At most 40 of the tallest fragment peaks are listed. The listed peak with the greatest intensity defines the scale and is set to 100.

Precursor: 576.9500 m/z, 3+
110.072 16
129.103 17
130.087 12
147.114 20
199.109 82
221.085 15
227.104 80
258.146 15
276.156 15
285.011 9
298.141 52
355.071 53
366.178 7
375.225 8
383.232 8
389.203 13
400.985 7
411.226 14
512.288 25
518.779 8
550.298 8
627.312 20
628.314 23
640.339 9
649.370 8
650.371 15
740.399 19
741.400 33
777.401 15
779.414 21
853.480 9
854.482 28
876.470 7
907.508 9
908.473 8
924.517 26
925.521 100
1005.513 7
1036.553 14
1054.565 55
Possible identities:
#1 KLNALNAEM[Oxidation]SESMFK: low, 40%
#2 KLNALNAEMSESM[Oxidation]FK: very low, 20%
Interpreted peaks, taking the likeliest candidate: 147.11 is y1 | 854.48 is b8 | 129.10 is y1-18 | 130.09 is y1-17

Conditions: In terms of species, the sample is from Saccharomyces cerevisiae. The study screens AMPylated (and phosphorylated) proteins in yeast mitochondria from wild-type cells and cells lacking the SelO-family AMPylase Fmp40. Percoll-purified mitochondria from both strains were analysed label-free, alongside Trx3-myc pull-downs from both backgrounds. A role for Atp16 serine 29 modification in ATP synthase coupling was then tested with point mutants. Recorded for this sample: material: mitochondria; genotype: wild type; method: Orbitrap Exploris 480, DDA positive mode. The protease used was trypsin. Fragmentation was carried out by HCD.